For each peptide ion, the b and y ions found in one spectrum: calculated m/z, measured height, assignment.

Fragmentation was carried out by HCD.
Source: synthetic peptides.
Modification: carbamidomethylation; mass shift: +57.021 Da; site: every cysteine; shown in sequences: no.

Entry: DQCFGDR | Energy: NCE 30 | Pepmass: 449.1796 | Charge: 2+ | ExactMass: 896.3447
| ProductMz | norm. int. | Ion |
| :--- | :--- | :--- |
| 175.119 | 651 | y1 |
| 244.093 | 272 | b2 |
| 290.146 | 23 | y2 |
| 347.167 | 400 | y3 |
| 404.123 | 23 | b3 |
| 494.236 | 571 | y4 |
| 654.266 | 999 | y5 |
END

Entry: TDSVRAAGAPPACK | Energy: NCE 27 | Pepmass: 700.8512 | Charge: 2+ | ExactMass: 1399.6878
| ProductMz | norm. int. | Ion |
| :--- | :--- | :--- |
| 147.113 | 20 | y1 |
| 217.082 | 3 | b2 |
| 307.143 | 67 | y2 |
| 378.181 | 2 | y3 |
| 415.212 | 3 | b9(2+) |
| 463.738 | 24 | b10(2+) |
| 475.233 | 26 | y4 |
| 499.764 | 3 | y10(2+) |
| 512.265 | 13 | b11(2+) |
| 547.783 | 8 | b12(2+) |
| 559.283 | 4 | b5 |
| 572.286 | 161 | y5 |
| 592.814 | 142 | y12(2+) |
| 627.798 | 10 | b13(2+) |
| 643.323 | 3 | y6 |
| 650.327 | 4 | y13(2+) |
| 701.358 | 999 | b7 |
| 758.379 | 8 | b8 |
| 771.382 | 2 | y8 |
| 829.416 | 202 | b9 |
| 842.419 | 7 | y9 |
| 926.469 | 20 | b10 |
| 1094.559 | 74 | b12 |
| 1254.590 | 26 | b13 |
END

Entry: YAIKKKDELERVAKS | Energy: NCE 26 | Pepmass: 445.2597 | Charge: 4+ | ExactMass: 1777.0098
| ProductMz | norm. int. | Ion |
| :--- | :--- | :--- |
| 106.050 | 64 | y1 |
| 234.145 | 11 | y2 |
| 235.108 | 163 | b2 |
| 280.679 | 13 | y5(2+) |
| 302.694 | 7 | b5(2+) |
| 305.182 | 6 | y3 |
| 348.192 | 10 | b3 |
| 366.742 | 67 | b6(2+) |
| 392.219 | 38 | y10(3+) |
| 401.743 | 28 | y7(2+) |
| 404.250 | 8 | y4 |
| 424.255 | 47 | b7(2+) |
| 434.917 | 38 | y11(3+) |
| 458.930 | 18 | b11(3+) |
| 466.264 | 83 | y8(2+) |
| 477.616 | 180 | y12(3+) |
| 488.777 | 9 | b8(2+) |
| 491.952 | 6 | b12(3+) |
| 515.310 | 924 | y13(3+) |
| 523.777 | 112 | y9(2+) |
| 538.989 | 999 | y14(3+) |
| 545.319 | 10 | b9(2+) |
| 558.330 | 168 | b14(3+) |
| 587.825 | 41 | y10(2+) |
| 604.382 | 11 | b5 |
| 609.840 | 7 | b10(2+) |
| 651.872 | 87 | y11(2+) |
| 715.920 | 44 | y12(2+) |
| 772.943 | 11 | b13(2+) |
END

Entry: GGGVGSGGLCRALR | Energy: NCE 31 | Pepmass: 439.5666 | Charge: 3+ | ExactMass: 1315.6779
| ProductMz | norm. int. | Ion |
| :--- | :--- | :--- |
| 115.050 | 24 | b2 |
| 172.072 | 46 | b3 |
| 175.119 | 43 | y1 |
| 258.174 | 2 | y4(2+) |
| 271.140 | 18 | b4 |
| 288.203 | 5 | y2 |
| 328.162 | 2 | b5 |
| 338.190 | 3 | y5(2+) |
| 359.240 | 10 | y3 |
| 394.732 | 3 | y6(2+) |
| 423.242 | 10 | y7(2+) |
| 451.753 | 63 | y8(2+) |
| 495.269 | 111 | y9(2+) |
| 523.780 | 999 | y10(2+) |
| 573.314 | 62 | y11(2+) |
| 601.825 | 70 | y12(2+) |
| 630.336 | 2 | y13(2+) |
END

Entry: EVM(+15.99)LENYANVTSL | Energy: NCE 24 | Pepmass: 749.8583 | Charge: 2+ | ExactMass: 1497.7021
| ProductMz | norm. int. | Ion |
| :--- | :--- | :--- |
| 132.102 | 106 | y1 |
| 219.134 | 999 | y2 |
| 229.118 | 71 | b2 |
| 320.182 | 627 | y3 |
| 376.154 | 239 | b3 |
| 419.250 | 70 | y4 |
| 489.238 | 100 | b4 |
| 533.293 | 65 | y5 |
| 604.330 | 62 | y6 |
| 618.280 | 393 | b5 |
| 732.323 | 174 | b6 |
| 767.393 | 62 | y7 |
| 881.436 | 36 | y8 |
| 895.387 | 230 | b7 |
| 966.424 | 195 | b8 |
| 1080.467 | 325 | b9 |
| 1123.563 | 39 | y10 |
| 1179.535 | 440 | b10 |
| 1280.583 | 124 | b11 |
END

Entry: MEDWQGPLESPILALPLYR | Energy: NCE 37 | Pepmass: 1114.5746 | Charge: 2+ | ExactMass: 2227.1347
| ProductMz | norm. int. | Ion |
| :--- | :--- | :--- |
| 175.119 | 249 | y1 |
| 261.090 | 259 | b2 |
| 338.182 | 72 | y2 |
| 376.117 | 608 | b3 |
| 548.319 | 869 | y4 |
| 562.197 | 68 | b4 |
| 661.403 | 293 | y5 |
| 690.255 | 31 | b5 |
| 732.440 | 234 | y6 |
| 747.277 | 37 | b6 |
| 845.524 | 254 | y7 |
| 958.608 | 54 | y8 |
| 1055.661 | 684 | y9 |
| 1142.693 | 820 | y10 |
| 1271.736 | 303 | y11 |
| 1384.820 | 93 | y12 |
| 1481.873 | 567 | y13 |
| 1538.894 | 999 | y14 |
| 1666.953 | 81 | y15 |
END